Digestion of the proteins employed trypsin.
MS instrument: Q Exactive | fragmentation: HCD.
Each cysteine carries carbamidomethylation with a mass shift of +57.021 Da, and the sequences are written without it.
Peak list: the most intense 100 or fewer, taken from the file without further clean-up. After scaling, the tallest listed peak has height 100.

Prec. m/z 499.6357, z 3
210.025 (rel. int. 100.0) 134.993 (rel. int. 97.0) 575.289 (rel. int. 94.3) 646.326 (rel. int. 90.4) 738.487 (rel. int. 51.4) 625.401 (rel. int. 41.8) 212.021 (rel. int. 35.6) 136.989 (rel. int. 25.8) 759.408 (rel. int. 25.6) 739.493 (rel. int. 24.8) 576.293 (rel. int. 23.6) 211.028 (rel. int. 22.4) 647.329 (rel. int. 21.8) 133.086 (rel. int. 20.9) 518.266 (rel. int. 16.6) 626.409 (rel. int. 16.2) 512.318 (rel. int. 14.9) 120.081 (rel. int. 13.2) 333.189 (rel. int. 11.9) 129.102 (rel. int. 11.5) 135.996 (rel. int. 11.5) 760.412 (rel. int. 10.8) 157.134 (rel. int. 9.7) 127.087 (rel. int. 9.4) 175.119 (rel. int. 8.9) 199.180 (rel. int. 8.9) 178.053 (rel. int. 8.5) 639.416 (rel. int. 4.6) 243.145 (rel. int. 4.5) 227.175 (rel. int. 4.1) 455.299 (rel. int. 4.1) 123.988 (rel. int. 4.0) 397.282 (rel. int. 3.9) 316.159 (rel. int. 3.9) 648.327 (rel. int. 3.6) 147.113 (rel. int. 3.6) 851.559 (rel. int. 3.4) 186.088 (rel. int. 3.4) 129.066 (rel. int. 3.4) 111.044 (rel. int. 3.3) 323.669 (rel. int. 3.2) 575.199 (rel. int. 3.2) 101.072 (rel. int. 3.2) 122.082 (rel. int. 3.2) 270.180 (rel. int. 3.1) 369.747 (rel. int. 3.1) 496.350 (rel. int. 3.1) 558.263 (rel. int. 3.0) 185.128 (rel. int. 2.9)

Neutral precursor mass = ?
The expression (m/z − 1.00728) × 3 evaluates to 1495.885 Da.

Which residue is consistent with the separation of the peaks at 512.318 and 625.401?
Gap 113.083: leucine or isoleucine (L/I), residue mass 113.084.

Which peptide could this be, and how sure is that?
- NKVAVLLLAGGQGTR | 99%

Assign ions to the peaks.
101.072 imm. Q, 129.066 internal AG, 157.134 internal LA-CO, 175.119 y1, 185.128 internal LA, 186.088 internal GQ, 199.180 internal LL-CO, 227.175 internal LL, 243.145 b2, 270.180 internal VAV, 316.159 y3-NH3, 323.669 y7++, 333.189 y3, 369.747 b7++, 397.282 internal AVLL, 512.318 b5, 518.266 y5, 558.263 y6-NH3, 575.289 y6, 576.293 y6 13C, 625.401 b6, 626.409 b6 13C, 646.326 y7, 647.329 y7 13C, 648.327 y7 13C2, 738.487 b7, 739.493 b7 13C, 759.408 y8, 760.412 y8 13C

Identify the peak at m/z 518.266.
m/z 518.266 is labelled y5, which refers to the last 5 residues (GQGTR), charge 1+.

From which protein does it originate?
UDP-N-acetylhexosamine pyrophosphorylase (UAP1, Q16222), residues 101 to 115 (not unique: other genes encoding it, 1).